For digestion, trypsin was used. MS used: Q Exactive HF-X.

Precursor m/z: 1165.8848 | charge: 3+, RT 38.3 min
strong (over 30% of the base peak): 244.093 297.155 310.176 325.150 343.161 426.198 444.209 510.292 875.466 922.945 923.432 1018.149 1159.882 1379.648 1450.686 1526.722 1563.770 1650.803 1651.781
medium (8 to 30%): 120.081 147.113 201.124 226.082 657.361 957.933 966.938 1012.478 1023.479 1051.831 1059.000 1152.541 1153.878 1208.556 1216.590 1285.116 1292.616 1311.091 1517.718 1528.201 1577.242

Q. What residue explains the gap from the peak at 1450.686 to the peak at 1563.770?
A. The peaks are 113.084 apart, matching leucine or isoleucine (L/I) with residue mass 113.084.

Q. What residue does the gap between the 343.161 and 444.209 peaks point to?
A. Here the gap is 101.048, a match for threonine (T) with its residue mass of 101.048.

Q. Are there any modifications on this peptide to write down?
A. No, there is none to report.

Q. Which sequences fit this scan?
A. ENVTPEEQHKGTSVDGHSLASSNTDFAFSLYK
Confidence in the match: 0.99
Alternatives: none

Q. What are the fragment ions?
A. imm. F 120.081, y1+ 147.113, int. VT 201.124, b2-H2O+ 226.082, b2+ 244.093, y2+ 310.176, b3-H2O+ 325.150, b3+ 343.161, b4-H2O+ 426.198, b4+ 444.209, y4+ 510.292, y5+ 657.361, y7+ 875.466, y17++ 922.945, b18-H2O++ 957.933, b18++ 966.938, b19++ 1023.479, y29+++ 1051.831, b20++ 1059.000, y22++ 1152.541, precursor-H2O+++ 1159.882, y23++ 1216.590, y24++ 1285.116, y11+ 1292.616, b25++ 1311.091, y12+ 1379.648, y13+ 1450.686, y28-H2O++ 1517.718, y28++ 1526.722, y14+ 1563.770, y29++ 1577.242, y15+ 1650.803